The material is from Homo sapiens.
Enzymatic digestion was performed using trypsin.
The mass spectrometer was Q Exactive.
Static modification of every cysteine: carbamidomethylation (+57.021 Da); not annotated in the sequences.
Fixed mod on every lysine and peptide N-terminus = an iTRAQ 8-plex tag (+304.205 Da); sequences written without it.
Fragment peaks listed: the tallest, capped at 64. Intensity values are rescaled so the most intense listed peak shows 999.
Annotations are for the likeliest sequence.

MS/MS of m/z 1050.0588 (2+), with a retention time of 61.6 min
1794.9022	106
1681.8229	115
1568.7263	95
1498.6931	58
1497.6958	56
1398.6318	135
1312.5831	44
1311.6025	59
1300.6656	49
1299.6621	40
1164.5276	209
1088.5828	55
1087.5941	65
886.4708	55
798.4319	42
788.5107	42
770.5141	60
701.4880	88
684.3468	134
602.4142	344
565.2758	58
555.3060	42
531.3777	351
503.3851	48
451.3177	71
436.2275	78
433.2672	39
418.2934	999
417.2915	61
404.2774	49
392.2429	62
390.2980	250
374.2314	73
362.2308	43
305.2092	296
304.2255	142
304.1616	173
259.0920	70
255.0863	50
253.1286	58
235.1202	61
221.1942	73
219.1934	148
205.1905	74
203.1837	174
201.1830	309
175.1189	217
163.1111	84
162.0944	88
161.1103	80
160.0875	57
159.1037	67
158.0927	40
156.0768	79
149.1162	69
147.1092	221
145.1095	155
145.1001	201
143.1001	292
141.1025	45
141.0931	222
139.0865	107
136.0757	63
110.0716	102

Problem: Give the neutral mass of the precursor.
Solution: Taking the proton mass 1.00728 off the m/z and then multiplying by 2 gives 2098.103 Da.

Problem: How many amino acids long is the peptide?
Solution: 16 residues in total.

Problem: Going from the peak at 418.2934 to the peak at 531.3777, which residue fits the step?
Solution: Peak-to-peak difference 113.0843; matches leucine or isoleucine (L/I), residue mass 113.0841.

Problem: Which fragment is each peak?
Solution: {"175.12": "y1+", "436.23": "y3+", "565.28": "y4+", "1164.53": "y10+", "1311.60": "y11+", "1398.63": "y12+", "1497.70": "y13+", "1568.73": "y14+", "1681.82": "y15+", "418.29": "b1+", "531.38": "b2+", "602.41": "b3+", "701.49": "b4+", "788.51": "b5+", "158.09": "y1-NH3+", "770.51": "b5-H2O+", "390.30": "a1+", "503.39": "a2+", "259.09": "EE internal", "1498.69": "y13+ isotope"}

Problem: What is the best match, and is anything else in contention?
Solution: IIAVSFPSTANEENFR [confident, 99%]

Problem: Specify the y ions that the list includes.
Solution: y1, y3, y4, y10, y11, y12, y13, y14 and y15.

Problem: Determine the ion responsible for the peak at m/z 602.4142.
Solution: Identity of m/z 602.4142: b3+ - the first 3 residues (IIA), charge 1+.